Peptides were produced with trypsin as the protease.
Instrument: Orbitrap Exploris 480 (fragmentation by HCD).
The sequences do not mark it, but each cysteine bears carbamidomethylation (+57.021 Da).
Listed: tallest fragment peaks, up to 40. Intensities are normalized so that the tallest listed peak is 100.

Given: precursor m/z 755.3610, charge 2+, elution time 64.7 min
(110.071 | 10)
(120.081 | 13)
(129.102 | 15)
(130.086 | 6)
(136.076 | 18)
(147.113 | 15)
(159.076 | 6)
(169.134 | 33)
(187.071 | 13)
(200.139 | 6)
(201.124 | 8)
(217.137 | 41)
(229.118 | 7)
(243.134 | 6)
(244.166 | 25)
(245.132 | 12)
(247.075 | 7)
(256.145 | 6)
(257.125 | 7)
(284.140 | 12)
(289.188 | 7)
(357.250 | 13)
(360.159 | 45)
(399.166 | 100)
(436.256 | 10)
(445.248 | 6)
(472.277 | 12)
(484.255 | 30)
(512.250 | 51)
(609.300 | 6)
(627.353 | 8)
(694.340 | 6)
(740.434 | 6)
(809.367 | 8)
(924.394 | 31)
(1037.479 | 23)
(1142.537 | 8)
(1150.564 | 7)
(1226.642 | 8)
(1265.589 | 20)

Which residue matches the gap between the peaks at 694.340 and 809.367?
Observed 115.027, residue mass 115.027, matched to aspartate (D).

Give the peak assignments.
147.11 = y1; 289.19 = y3; 436.26 = y4; 694.34 = y6; 809.37 = y7; 924.39 = y8; 1037.48 = y9; 1150.56 = y10; 1265.59 = y11; 245.13 = b2; 360.16 = b3; 129.10 = y1-H2O; 130.09 = y1-NH3; 200.14 = y2-H2O; 201.12 = y2-NH3; 217.14 = a2; 120.08 = immonium F

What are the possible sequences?
- IMDLIDDEEFAAK	99%

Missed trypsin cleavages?
There are none.

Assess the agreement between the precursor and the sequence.
From the calculated m/z, 755.3607, an error of +0.4 ppm follows.

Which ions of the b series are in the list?
b2 and b3.